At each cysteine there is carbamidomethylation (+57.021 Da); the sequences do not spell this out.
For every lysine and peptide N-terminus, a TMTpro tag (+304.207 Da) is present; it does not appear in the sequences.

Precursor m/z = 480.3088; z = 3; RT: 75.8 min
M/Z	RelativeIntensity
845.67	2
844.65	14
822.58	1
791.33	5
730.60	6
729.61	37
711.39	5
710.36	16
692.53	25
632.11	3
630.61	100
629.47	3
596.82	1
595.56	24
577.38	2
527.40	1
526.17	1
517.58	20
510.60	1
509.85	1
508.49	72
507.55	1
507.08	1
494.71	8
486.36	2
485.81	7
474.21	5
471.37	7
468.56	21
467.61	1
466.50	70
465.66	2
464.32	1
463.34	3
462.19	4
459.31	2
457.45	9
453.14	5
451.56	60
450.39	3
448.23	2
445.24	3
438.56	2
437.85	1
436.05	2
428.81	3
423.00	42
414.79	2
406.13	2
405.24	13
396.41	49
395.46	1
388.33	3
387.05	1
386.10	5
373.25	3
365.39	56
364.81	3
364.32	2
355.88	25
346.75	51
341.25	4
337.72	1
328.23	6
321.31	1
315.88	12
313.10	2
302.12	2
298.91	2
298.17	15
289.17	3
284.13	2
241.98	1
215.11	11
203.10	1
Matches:
  VIIVDSGK (prob. 99%)
Calculated mass: 1437.9052 Da
Intensity explained: 73%
Source protein: Peptidyl-prolyl cis-trans isomerase B (Ppib, P24369)
Location: 197-204
Taxon: Mus musculus
Neutral mass: 1437.905 Da
Termini: one end was not made by the enzyme
Order not fixed by the main ion series: V1-I2
What each peak is:
315.88 → b3++
355.88 → y4++
365.39 → b4++
396.41 → y5-H2O++
405.24 → y5++
423.00 → b5++
451.56 → y1
457.45 → b6-H2O++
466.50 → b6++
494.71 → b7++
508.49 → y2
517.58 → b2
595.56 → y3
630.61 → b3
692.53 → y4-H2O
729.61 → b4
730.60 → b4 isotope
844.65 → b5
845.67 → b5 isotope

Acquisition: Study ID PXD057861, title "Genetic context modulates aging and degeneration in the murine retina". Biological source: Mus musculus. The sample: material: retina; mixed conditions: nine mouse strains at 4, 12 and 18 months, both sexes, plus pooled carrier channel. Digestion enzyme: trypsin. How were the spectra acquired? On Orbitrap Eclipse, using CID. Fragments were measured at unit resolution, so match them within 0.5 m/z.